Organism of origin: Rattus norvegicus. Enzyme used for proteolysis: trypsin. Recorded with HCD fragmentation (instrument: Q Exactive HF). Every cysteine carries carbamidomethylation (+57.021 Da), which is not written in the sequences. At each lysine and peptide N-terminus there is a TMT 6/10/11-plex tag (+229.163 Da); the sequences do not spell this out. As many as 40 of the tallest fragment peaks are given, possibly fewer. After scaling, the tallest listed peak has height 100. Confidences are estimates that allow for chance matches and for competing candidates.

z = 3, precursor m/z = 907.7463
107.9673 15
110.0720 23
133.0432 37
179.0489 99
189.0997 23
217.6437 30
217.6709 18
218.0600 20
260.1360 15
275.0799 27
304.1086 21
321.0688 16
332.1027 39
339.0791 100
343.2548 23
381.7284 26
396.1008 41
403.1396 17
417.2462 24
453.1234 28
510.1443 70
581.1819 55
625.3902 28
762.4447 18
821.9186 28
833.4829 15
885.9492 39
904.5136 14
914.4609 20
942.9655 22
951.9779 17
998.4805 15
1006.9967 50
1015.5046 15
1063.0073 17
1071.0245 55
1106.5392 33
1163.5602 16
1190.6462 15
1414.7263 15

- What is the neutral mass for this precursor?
  The m/z less the proton mass (1.00728), all multiplied by 3, is 2720.217 Da.

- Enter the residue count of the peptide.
  Peptide length = 26 residues.

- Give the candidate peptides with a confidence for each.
  IGPQHAATNASHGGNQGGQQAGGGCC (prob. 0.99)

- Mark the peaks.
  imm H at 110.0720, imm C(cam) at 133.0432, y1 at 179.0489, int. GC at 218.0600, int. GGC at 275.0799, y2-H2O at 321.0688, int. GGGC at 332.1027, y2 at 339.0791, b1 at 343.2548, b5^2 at 381.7284, y3 at 396.1008, b6^2 at 417.2462, y4 at 453.1234, y5 at 510.1443, y6 at 581.1819, b4 at 625.3902, b5 at 762.4447, b15^2 at 821.9186, b6 at 833.4829, b16^2 at 885.9492, b7 at 904.5136, b17^2 at 914.4609, b18^2 at 942.9655, b19-NH3^2 at 998.4805, b19^2 at 1006.9967, b20^2 at 1071.0245, b21^2 at 1106.5392, b23^2 at 1163.5602, b10 at 1190.6462, b12 at 1414.7263

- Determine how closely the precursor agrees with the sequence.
  A theoretical m/z of 907.7438 puts the error at +2.8 ppm.

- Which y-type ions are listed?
  y1, y2, y3, y4, y5 and y6.